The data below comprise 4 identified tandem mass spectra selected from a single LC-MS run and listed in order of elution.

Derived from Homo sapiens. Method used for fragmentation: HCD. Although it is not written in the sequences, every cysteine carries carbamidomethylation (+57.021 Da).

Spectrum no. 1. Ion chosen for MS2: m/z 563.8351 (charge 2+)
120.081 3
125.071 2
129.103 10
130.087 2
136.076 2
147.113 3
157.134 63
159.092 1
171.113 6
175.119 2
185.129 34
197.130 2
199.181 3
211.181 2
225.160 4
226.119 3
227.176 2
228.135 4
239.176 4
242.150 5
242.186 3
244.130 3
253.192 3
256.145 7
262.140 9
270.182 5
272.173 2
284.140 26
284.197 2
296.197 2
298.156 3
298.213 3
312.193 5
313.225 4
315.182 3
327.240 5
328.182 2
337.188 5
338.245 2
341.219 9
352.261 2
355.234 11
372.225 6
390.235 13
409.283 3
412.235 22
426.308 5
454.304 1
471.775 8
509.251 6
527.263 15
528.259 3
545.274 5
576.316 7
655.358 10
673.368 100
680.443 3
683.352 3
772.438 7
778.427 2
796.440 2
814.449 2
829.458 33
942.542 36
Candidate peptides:
- AILGVPWKDK (99%)
Peak identities: 129.103 y1-H2O | 130.087 y1-NH3 | 147.113 y1 | 157.134 a2 | 159.092 imm(W) | 171.113 internal LG | 185.129 b2 | 197.130 internal VP | 199.181 internal IL-CO | 227.176 internal IL | 244.130 y2-H2O | 256.145 internal PW-CO | 262.140 y2 | 270.182 internal LGV | 284.140 internal PW | 284.197 internal ILG | 298.213 b3 | 315.182 internal WK | 327.240 a4 | 328.182 y5-H2O^2 | 337.188 y5^2 | 355.234 b4 | 372.225 y3-H2O | 390.235 y3 | 412.235 internal PWK | 426.308 a5 | 454.304 b5 | 471.775 y8^2 | 527.263 internal PWKD | 576.316 y4 | 655.358 y5-H2O | 673.368 y5 | 772.438 y6 | 829.458 y7 | 942.542 y8

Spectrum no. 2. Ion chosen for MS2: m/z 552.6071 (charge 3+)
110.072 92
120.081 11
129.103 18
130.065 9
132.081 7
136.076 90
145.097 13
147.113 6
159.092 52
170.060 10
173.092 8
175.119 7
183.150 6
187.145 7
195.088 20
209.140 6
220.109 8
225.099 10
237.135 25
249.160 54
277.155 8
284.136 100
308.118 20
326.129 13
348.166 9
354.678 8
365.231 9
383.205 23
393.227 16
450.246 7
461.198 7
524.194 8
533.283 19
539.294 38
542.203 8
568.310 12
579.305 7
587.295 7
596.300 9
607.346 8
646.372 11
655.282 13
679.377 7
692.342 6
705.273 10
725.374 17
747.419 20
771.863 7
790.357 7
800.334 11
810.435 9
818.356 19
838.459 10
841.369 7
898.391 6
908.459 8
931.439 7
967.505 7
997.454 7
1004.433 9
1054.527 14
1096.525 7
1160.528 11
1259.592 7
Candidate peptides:
- IYGMHSELWGVVHGA (99%)
Peak identities: 110.072 imm(H) | 136.076 imm(Y) | 159.092 imm(W) | 195.088 internal HG | 209.140 internal VH-CO | 225.099 internal HS | 237.135 internal VH | 249.160 a2 | 277.155 b2 | 284.136 y3 | 326.129 internal GMH | 383.205 y4 | 393.227 internal GVVH | 539.294 y6 | 587.295 y11-H2O^2 | 596.300 y11^2 | 725.374 y7 | 771.863 y14^2 | 790.357 a7 | 800.334 b7-H2O | 818.356 b7 | 838.459 y8 | 931.439 b8 | 967.505 y9 | 1054.527 y10

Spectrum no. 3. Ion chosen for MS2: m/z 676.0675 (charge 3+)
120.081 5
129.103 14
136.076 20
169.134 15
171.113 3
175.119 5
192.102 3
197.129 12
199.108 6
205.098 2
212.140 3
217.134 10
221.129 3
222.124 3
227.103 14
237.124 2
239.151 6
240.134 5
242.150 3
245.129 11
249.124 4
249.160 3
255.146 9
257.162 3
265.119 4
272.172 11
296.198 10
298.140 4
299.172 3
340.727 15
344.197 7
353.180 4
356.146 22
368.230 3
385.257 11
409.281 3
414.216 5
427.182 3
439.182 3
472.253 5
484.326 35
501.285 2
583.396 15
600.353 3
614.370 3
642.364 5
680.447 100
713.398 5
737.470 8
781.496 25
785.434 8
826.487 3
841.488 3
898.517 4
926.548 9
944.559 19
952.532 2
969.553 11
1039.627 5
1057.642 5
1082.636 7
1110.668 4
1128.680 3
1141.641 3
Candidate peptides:
- KQPFVQGLALYTPVVLPR (99%)
Peak identities: 120.081 imm(F) | 136.076 imm(Y) | 169.134 internal PV-CO | 171.113 internal GL | 175.119 y1 | 197.129 internal PV | 199.108 internal TP | 217.134 internal PF-CO | 237.124 internal YT-CO | 239.151 b2-H2O | 240.134 b2-NH3 | 242.150 internal GLA | 245.129 internal PF | 255.146 y2-NH3 | 257.162 b2 | 265.119 internal YT | 272.172 y2 | 296.198 internal PVV | 299.172 internal QGL | 340.727 y6^2 | 344.197 internal PFV | 368.230 y3-NH3 | 385.257 y3 | 409.281 internal PVVL | 472.253 internal QPFV | 484.326 y4 | 501.285 b4 | 583.396 y5 | 600.353 b5 | 642.364 internal PFVQGL | 680.447 y6 | 713.398 b13-H2O^2 | 781.496 y7 | 785.434 b7 | 898.517 b8 | 926.548 b17^2 | 944.559 y8 | 952.532 b9-NH3 | 969.553 b9 | 1039.627 y9-H2O | 1057.642 y9 | 1082.636 b10 | 1110.668 y10-H2O | 1128.680 y10

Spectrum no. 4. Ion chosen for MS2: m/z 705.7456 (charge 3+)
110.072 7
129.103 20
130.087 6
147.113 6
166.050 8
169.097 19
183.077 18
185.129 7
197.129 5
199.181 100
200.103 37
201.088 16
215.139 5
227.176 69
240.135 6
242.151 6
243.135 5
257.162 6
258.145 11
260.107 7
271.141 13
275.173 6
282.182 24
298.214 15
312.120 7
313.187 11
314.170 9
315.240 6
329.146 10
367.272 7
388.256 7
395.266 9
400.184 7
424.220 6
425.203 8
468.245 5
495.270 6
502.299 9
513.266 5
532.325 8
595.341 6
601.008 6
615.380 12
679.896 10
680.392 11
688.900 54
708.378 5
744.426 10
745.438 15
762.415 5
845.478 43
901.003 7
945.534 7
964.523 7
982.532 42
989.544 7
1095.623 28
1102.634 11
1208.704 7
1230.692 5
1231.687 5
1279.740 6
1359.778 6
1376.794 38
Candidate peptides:
- LLAQAELPAILHTELNLQK (99%)
Peak identities: 110.072 imm(H) | 129.103 y1-H2O | 130.087 y1-NH3 | 147.113 y1 | 169.097 internal PA | 183.077 internal AE-H2O | 185.129 internal LA | 199.181 a2 | 200.103 internal AQ | 201.088 internal AE | 215.139 internal EL-CO | 227.176 b2 | 242.151 internal LQ | 243.135 internal EL | 257.162 y2-H2O | 258.145 y2-NH3 | 271.141 internal AQA | 275.173 y2 | 282.182 internal LPA | 298.214 b3 | 313.187 internal LAQ | 314.170 internal AEL | 329.146 internal QAE | 388.256 y3 | 395.266 internal LPAI | 400.184 internal AQAE | 502.299 y4 | 532.325 internal PAILH | 615.380 y5 | 679.896 y12-H2O^2 | 680.392 y12-NH3^2 | 688.900 y12^2 | 744.426 y6 | 745.438 y13^2 | 845.478 y7 | 901.003 y16-NH3^2 | 964.523 y8-H2O | 982.532 y8 | 1095.623 y9 | 1208.704 y10 | 1279.740 y11 | 1359.778 y12-NH3 | 1376.794 y12